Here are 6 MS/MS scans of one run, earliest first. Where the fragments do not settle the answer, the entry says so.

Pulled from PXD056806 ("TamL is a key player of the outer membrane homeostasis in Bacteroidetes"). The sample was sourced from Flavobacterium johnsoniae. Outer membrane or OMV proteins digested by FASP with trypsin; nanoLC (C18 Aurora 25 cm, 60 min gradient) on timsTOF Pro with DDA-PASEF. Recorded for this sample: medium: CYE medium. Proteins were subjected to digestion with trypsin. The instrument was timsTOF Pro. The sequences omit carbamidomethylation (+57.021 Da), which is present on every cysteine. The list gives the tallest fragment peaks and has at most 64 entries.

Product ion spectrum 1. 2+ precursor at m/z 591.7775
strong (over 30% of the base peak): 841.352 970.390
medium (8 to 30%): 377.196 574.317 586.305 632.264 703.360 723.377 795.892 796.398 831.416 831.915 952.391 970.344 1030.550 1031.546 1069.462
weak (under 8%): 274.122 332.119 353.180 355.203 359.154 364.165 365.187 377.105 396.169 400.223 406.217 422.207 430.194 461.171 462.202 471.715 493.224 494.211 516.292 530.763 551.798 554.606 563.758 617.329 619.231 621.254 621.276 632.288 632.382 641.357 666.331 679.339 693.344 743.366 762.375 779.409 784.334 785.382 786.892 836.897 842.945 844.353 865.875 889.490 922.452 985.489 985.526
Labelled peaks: 377.196 (y3), 621.276 (y5), 784.334 (y6), 841.352 (y7), 970.390 (y8), 1069.462 (y9), 952.391 (y8-H2O)
Interpretation: IVEGYEDAMR, near certain

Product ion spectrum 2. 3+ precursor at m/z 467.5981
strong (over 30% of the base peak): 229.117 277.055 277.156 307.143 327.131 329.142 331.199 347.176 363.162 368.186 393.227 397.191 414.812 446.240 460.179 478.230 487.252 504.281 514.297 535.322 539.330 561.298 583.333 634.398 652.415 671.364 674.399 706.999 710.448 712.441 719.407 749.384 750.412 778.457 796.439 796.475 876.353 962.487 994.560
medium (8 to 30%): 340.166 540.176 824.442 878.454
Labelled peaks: 539.330 (y5), 652.415 (y6), 796.475 (y8), 277.156 (b2), 504.281 (b4), 749.384 (b7), 778.457 (y8-H2O), 487.252 (b4-NH3), 393.227 (internal GVVH)
Interpretation: IYINTSGIGVVHK, very likely

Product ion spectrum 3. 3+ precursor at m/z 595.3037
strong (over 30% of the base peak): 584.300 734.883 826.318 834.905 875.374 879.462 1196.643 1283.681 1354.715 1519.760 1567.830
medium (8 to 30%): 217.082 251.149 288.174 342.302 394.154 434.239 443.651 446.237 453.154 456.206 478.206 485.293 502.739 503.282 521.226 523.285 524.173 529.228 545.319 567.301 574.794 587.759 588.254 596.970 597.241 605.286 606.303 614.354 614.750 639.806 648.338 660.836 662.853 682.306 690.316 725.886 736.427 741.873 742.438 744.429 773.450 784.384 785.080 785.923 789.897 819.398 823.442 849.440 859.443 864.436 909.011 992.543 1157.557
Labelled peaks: 503.282 (y5), 879.462 (y8), 992.543 (y9), 1196.643 (y11), 1283.681 (y12), 1354.715 (y13), 734.883 (y14^2+), 1567.830 (y15), 217.082 (b2), 588.254 (b6), 819.398 (b16^2+), 725.886 (y14-H2O^2+)
Interpretation: SEVNASGFLGYRGDIAK, near certain

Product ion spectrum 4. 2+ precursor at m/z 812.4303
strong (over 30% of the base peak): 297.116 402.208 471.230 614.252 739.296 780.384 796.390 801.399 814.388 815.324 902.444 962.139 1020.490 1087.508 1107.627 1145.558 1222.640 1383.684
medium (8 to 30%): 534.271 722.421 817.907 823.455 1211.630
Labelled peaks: 722.421 (y6), 823.455 (y7), 1107.627 (y10), 1222.640 (y11), 801.399 (b7), 902.444 (b8), 614.252 (b5-NH3)
Interpretation: KLCDNGITTYIIGR, very likely

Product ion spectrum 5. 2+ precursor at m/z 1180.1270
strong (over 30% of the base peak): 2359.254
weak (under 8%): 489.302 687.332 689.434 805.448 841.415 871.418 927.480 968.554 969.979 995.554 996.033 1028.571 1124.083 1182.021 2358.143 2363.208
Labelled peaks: 489.302 (y5), 1028.571 (y11), 927.480 (b19-NH3^2+), 2359.254 (precursor)
Interpretation: ITGIVSDDKGMTIPGANISVVGSK, toss-up

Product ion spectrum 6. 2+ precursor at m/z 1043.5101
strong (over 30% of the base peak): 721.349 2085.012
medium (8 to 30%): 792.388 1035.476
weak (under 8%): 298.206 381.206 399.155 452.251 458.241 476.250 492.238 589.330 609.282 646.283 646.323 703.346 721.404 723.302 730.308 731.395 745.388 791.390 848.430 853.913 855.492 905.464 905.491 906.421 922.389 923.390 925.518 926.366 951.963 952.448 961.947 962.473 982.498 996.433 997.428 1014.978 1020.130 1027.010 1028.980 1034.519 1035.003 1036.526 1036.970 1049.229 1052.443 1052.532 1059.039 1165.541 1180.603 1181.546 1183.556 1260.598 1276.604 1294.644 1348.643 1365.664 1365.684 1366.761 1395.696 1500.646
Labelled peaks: 381.206 (y3), 452.251 (y4), 721.349 (y7), 792.388 (y8), 905.464 (y9), 1052.532 (y10), 1180.603 (y11), 589.330 (b6), 791.390 (b8), 906.421 (b9), 1181.546 (b11), 1294.644 (b12), 1365.664 (b13), 703.346 (y7-H2O), 1276.604 (b12-H2O), 1348.643 (b13-NH3), 1034.519 (precursor-H2O^2+), 1035.003 (precursor-NH3^2+)
Interpretation: IALAGYDSDQFLAPGDAYAK, very likely